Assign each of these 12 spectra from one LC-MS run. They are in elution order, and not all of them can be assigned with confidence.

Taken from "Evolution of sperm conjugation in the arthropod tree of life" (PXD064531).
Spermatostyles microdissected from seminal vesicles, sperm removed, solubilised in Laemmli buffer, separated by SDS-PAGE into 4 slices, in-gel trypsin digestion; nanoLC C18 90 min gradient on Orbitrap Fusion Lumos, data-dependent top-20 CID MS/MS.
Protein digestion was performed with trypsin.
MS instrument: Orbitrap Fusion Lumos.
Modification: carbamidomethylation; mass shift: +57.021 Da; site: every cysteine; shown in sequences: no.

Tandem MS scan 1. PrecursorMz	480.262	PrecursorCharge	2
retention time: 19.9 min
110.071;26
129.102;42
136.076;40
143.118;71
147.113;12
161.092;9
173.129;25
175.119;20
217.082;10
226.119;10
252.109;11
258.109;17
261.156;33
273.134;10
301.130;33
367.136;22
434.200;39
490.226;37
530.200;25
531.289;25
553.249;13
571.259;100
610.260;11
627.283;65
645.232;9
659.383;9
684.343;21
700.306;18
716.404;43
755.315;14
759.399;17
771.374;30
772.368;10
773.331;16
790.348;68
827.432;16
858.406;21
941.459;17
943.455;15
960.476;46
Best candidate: KLLDNDNK, 0.55 / something unlisted, 0.45
Marked peaks: y1-H2O at 129.10, y1 at 147.11, y2 at 261.16, y4 at 490.23
Further peaks fit a co-eluting peptide: TSSIHSGDR [z=2] - y1 at 175.12, y4 at 434.20, y5 at 571.26, y6 at 684.34, y7 at 771.37, y8 at 858.41

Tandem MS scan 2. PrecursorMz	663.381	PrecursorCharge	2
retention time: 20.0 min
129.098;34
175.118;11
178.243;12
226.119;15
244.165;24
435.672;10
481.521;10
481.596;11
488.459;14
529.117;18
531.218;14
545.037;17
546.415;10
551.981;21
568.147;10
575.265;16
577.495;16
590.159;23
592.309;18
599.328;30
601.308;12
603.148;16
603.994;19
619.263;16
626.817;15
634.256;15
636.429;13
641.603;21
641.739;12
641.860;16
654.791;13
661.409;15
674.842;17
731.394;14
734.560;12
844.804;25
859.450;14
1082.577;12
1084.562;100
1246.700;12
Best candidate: KLPQQASNSKPK, 0.80 / something unlisted, 0.20
Marked peaks: y2 at 244.17, y11^2+ at 599.33, y7 at 731.39, y8 at 859.45, b10 at 1082.58, y10 at 1084.56

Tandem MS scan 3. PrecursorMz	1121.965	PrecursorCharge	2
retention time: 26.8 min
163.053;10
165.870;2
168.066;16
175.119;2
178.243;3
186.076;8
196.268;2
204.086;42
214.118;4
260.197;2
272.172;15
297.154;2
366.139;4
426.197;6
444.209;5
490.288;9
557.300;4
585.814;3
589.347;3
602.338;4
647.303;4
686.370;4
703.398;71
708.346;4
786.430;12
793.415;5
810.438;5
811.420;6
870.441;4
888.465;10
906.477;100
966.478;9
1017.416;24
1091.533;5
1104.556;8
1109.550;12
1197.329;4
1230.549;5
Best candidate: no reliable match

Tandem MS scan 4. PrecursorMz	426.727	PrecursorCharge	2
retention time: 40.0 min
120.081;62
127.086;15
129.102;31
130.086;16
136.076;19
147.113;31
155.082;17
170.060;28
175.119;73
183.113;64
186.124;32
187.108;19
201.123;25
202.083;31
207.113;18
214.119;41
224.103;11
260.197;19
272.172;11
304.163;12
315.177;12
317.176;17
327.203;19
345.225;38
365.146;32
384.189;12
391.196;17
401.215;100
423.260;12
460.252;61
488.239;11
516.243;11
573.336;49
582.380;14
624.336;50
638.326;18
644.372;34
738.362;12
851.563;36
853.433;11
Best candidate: EVSNYIK, 0.70 / something unlisted, 0.30
Marked peaks: y1-H2O at 129.10, y1-NH3 at 130.09, Y immonium at 136.08, y1 at 147.11, a2 at 201.12, y2 at 260.20, y5-NH3^2+ at 304.16, y3 at 423.26, y5 at 624.34

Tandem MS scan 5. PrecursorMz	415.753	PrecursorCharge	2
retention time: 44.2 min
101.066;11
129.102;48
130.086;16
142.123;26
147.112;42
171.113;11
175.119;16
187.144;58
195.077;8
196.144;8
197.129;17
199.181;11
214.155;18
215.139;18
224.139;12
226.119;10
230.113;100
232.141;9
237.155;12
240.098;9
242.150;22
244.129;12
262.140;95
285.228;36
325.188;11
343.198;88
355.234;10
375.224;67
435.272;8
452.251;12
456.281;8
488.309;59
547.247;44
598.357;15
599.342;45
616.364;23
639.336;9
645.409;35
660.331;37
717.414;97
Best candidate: GAITILDK, 0.85 / something unlisted, 0.15
Monoisotopic mass: 829.4909 Da; Explained intensity: 42%; Protein: RRM domain-containing protein (g.19567, A0A1B6F632); Protein positions: 22-29
Marked peaks: y1-H2O at 129.10, y1-NH3 at 130.09, y1 at 147.11, a3 at 214.16, b3-H2O at 224.14, b3 at 242.15, y2-H2O at 244.13, y2 at 262.14, b4-H2O at 325.19, b4 at 343.20, y3 at 375.22, b5 at 456.28, y4 at 488.31

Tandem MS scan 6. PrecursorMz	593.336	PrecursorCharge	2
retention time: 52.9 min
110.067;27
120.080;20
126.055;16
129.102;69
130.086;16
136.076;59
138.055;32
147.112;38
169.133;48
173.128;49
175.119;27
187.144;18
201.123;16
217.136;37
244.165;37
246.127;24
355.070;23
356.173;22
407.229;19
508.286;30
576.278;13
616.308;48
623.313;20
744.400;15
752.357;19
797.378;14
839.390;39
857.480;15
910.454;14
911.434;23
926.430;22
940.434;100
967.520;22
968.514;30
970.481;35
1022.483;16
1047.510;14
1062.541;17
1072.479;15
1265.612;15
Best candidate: TVQLKPDWAK, 0.95
Monoisotopic mass: 1184.6554 Da; Explained intensity: 28%; Protein: Stress-induced-phosphoprotein 1 (g.37611, A0A1B6GVL5); Protein positions: 64-73
Marked peaks: y1-H2O at 129.10, y1-NH3 at 130.09, y1 at 147.11, a2 at 173.13, b2 at 201.12, y5 at 616.31, y6 at 744.40, y7 at 857.48, y8-H2O at 967.52, b8 at 968.51

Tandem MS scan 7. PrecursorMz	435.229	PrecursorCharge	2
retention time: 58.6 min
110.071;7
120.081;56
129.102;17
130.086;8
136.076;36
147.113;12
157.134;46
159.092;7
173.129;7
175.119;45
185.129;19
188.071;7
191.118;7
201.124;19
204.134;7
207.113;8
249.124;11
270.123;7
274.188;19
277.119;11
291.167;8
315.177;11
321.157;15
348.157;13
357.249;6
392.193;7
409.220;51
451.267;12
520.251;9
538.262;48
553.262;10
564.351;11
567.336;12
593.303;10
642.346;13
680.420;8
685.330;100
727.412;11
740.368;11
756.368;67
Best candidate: LAFEAYR, 0.90
Monoisotopic mass: 868.4443 Da; Explained intensity: 68%; Protein: Peptidase M13 C-terminal domain-containing protein (g.26127, A0A1B6EU82); Protein positions: 540-546
Marked peaks: F immonium at 120.08, Y immonium at 136.08, a2 at 157.13, y1 at 175.12, b2 at 185.13, FE-CO internal at 249.12, FE internal at 277.12, y2-NH3 at 321.16, AFE internal at 348.16, y3-NH3 at 392.19, y3 at 409.22, y4-H2O at 520.25, y4 at 538.26, y5 at 685.33, y6 at 756.37

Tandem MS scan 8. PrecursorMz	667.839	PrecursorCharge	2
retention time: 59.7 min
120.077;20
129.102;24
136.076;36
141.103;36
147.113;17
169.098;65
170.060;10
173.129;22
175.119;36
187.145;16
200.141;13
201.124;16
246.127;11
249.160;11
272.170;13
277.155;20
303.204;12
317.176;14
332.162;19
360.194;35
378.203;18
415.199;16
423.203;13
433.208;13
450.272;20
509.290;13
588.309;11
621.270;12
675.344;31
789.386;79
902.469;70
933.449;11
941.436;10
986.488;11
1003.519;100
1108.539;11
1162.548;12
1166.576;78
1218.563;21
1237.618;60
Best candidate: no peptide assigned

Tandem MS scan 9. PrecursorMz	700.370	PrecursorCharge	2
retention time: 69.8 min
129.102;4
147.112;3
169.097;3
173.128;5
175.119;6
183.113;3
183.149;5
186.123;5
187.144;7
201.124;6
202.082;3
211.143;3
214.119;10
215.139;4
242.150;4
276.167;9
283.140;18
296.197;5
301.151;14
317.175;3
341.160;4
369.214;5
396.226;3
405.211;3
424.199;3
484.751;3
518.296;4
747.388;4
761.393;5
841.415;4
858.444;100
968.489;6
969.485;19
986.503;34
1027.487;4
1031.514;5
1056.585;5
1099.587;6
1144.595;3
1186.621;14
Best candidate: no confident match

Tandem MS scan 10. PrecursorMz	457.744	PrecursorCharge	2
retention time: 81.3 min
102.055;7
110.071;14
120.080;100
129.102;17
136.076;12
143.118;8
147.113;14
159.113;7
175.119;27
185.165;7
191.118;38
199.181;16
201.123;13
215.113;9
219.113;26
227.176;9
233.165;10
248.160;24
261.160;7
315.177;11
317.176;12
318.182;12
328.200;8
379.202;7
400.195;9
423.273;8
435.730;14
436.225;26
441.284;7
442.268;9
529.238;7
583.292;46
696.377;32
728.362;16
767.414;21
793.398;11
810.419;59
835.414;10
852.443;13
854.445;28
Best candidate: unknown

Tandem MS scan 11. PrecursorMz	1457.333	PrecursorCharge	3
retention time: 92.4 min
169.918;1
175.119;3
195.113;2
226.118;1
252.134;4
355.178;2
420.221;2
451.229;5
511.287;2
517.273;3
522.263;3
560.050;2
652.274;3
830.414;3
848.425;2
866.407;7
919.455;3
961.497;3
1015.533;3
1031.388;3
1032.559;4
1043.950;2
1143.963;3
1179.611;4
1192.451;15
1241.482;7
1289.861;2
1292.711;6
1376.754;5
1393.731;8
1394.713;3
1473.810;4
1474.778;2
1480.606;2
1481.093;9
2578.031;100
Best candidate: unknown

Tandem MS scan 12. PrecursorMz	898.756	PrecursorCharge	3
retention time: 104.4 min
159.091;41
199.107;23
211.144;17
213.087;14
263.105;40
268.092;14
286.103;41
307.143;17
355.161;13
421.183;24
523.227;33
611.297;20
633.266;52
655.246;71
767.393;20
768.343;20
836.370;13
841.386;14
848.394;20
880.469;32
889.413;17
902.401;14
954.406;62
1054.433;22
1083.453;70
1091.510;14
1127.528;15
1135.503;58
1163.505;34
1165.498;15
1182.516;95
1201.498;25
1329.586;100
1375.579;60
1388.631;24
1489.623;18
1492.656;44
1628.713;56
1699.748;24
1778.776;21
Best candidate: unidentified